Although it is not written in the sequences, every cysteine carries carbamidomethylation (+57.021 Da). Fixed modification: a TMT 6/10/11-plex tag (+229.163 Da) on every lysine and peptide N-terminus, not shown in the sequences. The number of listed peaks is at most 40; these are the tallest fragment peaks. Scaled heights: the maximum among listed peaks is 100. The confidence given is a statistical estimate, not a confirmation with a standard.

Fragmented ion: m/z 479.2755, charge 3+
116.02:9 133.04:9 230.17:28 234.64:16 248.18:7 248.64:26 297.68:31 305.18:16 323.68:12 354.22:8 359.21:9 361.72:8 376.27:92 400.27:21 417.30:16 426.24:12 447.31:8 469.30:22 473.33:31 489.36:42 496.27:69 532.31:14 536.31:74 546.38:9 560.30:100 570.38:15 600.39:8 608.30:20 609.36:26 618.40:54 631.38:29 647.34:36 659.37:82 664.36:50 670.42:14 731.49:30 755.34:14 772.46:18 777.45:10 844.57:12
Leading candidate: GLCVLQCK
Est. probability: 99%
Mods: only the fixed ones
Formula: C56[13C]8H112N14[15N]2O16S2
Monoisotopic mass: 1434.8093 Da
Precursor mass error: -3.2 ppm
Share of listed intensity explained: 51%
Protein: ethanolamine-phosphate cytidylyltransferase (CTHT_0063050, G0SEA4)
Taxon: Chaetomium thermophilum
Neutral mass: 1434.805 Da
Order taken from the database: G1-L2
Fragment ions: b3+ at 560.30, y1+ at 376.27, b4+ at 659.37, y2+ at 536.31, y3+ at 664.36, y3-NH3+ at 647.34, a4+ at 631.38, whole tag at 230.17, b2+ at 400.27, b5+ at 772.46, a3+ at 532.31, y4+ at 777.45, immonium C(cam) at 133.04

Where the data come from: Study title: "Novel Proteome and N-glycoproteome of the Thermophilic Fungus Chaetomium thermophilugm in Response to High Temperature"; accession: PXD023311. In terms of species, the sample is from Thermochaetoides thermophila. Sample details: strain: CGMCC 3.17990; material: mycelium; medium: CCM medium; time: 3 days growth; temperature: 30, 50 and 55 °C mixed in one TMT set; fraction: 6. The proteins were cleaved with trypsin. These are HCD spectra acquired on Q Exactive Plus.